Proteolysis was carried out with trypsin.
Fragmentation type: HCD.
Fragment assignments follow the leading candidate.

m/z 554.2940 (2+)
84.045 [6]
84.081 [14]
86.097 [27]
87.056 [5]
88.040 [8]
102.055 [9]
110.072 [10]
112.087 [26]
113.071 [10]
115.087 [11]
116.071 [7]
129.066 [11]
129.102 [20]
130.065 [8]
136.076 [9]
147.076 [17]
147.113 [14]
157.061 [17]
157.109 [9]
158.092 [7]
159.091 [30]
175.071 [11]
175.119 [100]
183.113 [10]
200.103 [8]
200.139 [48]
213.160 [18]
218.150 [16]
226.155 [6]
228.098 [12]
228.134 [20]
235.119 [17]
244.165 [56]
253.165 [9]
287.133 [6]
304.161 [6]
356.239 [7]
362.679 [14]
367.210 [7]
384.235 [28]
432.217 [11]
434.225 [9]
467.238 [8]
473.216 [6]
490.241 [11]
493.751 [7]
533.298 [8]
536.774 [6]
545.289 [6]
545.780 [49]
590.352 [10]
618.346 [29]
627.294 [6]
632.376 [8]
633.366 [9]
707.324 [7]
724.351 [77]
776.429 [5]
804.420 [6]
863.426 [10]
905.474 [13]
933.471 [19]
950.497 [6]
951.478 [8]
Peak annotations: 84.045 is immonium E-H2O, 86.097 is immonium L/I, 87.056 is a1, 102.055 is immonium E, 110.072 is immonium H, 112.087 is immonium R-NH3, 157.109 is y1-H2O, 158.092 is y1-NH3, 159.091 is immonium W, 175.119 is y1, 200.139 is a2, 228.134 is b2, 235.119 is internal-PH, 287.133 is y2-NH3, 304.161 is y2, 356.239 is a3, 362.679 is y5++, 367.210 is b3-NH3, 384.235 is b3, 432.217 is y6-NH3++, 467.238 is b7++, 473.216 is y3-NH3, 490.241 is y3, 545.289 is p-H2O++, 545.780 is p-NH3++, 590.352 is a5, 618.346 is b5, 627.294 is y4, 707.324 is y5-NH3, 724.351 is y5, 776.429 is a6, 804.420 is b6, 863.426 is y6-NH3, 905.474 is a7, 933.471 is b7
Best match: NLRPHWER [confident, 99%]
PTMs: none
Bonds covered: 6 of 7
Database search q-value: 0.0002